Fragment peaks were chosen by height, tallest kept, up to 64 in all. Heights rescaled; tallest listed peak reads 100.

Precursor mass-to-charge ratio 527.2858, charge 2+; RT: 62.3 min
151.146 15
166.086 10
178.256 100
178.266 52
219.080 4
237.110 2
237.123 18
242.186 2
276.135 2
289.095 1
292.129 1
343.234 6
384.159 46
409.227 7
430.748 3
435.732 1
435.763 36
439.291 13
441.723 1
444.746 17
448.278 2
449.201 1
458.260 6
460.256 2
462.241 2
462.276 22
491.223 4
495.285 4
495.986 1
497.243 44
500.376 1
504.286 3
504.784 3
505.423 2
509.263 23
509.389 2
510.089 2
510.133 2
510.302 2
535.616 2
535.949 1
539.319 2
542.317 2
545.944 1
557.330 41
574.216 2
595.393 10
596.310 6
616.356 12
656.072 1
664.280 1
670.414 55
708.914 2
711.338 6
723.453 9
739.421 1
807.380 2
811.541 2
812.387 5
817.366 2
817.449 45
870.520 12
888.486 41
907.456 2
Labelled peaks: y1 +F (166.086) | y2 +A (237.123) | y3 +M(ox) (384.159) | y4 +I (497.243) | y5 +V (596.310) | y6 +D (711.338) | y7 +T (812.387) | b2 +KI (242.186) | b3 +T (343.234) | b4 +D (458.260) | b5 +V (557.330) | b6 +I (670.414) | b7 +M(ox) (817.449) | b7²⁺ (409.227) | b8 +A (888.486) | b8²⁺ (444.746) | y8-H2O (907.456) | b5-H2O (539.319) | prec-CH4SO²⁺ (495.285) | internal M(ox)A (219.080)
Peptide: KITDVIM(ox)AF (0.99)
Modifications: oxidation on M7 | Calculated monoisotopic mass: 1052.5576 Da | Precursor error: -0.5 ppm | Species: Homo sapiens | Observed mass: 1052.557 Da | Residues the ladder does not order: K1-I2
Likely also present: ALFQRPPLI, charge 2, m/z 527.82; its peaks: y4 (439.291) | b4 (460.256) | y5 (595.393) | b5 (616.356) | y6 (723.453) | y7 (870.520)

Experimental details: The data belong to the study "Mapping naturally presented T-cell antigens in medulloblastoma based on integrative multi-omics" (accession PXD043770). The sample is from Homo sapiens. Experimental condition: material: brain tumor tissue; clinical group: medulloblastoma; extract: HLA class I immunoprecipitation (W6/32). Protease digestion: not performed. Acquired on Orbitrap Fusion Lumos with CID.